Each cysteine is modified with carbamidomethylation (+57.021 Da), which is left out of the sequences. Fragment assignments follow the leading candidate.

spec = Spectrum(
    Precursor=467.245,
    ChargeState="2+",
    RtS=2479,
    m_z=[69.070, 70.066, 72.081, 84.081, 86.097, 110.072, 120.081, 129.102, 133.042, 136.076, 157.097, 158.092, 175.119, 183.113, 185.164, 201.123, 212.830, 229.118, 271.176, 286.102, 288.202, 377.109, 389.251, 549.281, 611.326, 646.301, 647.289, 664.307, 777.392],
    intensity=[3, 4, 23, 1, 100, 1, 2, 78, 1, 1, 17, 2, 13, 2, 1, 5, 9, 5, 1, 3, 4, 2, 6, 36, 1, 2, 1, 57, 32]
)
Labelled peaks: y1 +R = 175.119, y2 +L = 288.202, y3 +T = 389.251, y4 +C = 549.281, y5 +D = 664.307, y6 +I = 777.392, b2 +GV = 157.097, y1-17 = 158.092, y2-17 = 271.176, y5-18 = 646.301, a2 = 129.102, int ID-28 = 201.123, int ID = 229.118, int DCT = 377.109, imm(V) = 72.081, imm(L/I) = 86.097, imm(C(cam)) = 133.042
Candidate: GVIDCTLR
Confidence in the match: 0.99
Formula: C38H68N12O13S
Intensity explained: 93%
Protein match: ADP/ATP translocase (DPMN_023716, A0A9D4RBM8)
Residues: 60-67
Protein's organism: Dreissena polymorpha
Measured neutral mass: 932.475 Da

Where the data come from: This sample is of Dreissena polymorpha origin. Peptides were produced with trypsin as the protease. The measurements were made on Q Exactive HF.